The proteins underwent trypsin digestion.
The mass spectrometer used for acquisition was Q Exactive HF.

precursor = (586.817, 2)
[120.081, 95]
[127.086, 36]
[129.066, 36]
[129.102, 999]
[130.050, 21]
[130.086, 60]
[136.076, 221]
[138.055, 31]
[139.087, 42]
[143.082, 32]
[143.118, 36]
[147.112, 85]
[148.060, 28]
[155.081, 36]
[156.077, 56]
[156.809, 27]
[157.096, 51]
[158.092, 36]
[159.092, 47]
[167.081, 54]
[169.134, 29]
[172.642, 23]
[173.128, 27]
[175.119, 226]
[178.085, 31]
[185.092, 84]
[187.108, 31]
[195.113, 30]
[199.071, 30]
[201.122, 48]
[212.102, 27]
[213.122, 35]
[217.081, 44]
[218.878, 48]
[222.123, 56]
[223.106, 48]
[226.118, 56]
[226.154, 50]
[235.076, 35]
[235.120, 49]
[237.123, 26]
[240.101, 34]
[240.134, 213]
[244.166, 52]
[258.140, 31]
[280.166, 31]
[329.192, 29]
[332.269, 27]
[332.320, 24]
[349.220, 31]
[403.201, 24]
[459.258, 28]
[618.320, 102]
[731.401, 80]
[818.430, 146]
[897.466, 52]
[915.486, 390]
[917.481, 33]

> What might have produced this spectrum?
EKPSLSNLER
Match probability: 99%
Could also be: none

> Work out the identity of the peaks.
{"175.12": "y1+", "618.32": "y5+", "731.40": "y6+", "818.43": "y7+", "915.49": "y8+", "258.14": "b2+", "158.09": "y1-NH3+", "897.47": "y8-H2O+", "240.13": "b2-H2O+"}

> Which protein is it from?
GYF domain-containing protein (Aud_001282, A0A8E0UWL7, Aspergillus udagawae), residues 388 to 397; the same sequence is also encoded elsewhere (other genes: 7).